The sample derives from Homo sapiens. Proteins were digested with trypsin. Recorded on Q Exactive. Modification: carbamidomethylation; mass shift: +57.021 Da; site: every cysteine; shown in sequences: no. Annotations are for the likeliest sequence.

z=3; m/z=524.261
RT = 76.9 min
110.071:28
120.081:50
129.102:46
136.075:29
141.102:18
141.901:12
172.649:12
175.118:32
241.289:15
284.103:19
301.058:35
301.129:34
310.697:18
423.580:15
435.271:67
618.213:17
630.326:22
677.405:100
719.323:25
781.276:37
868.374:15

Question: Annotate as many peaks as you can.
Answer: 175.118 = y1 +R | 435.271 = y3 +FL | 677.405 = y4 +K(+114.04) | 301.129 = b2 +YH | 618.213 = b5 +SDD | 781.276 = b6 +Y | 110.071 = imm(H) | 120.081 = imm(F) | 136.075 = imm(Y)

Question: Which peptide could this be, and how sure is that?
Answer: YHSDDYIK(+114.04)FLR, near certain, 99%

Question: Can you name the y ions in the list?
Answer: y1, y3 and y4.

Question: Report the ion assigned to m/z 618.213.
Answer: That peak, m/z 618.213, is b5: the first 5 residues (YHSDD), charge 1+.

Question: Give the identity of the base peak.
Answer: What appears at m/z 677.405 is y4, namely the last 4 residues (KFLR), charge 1+.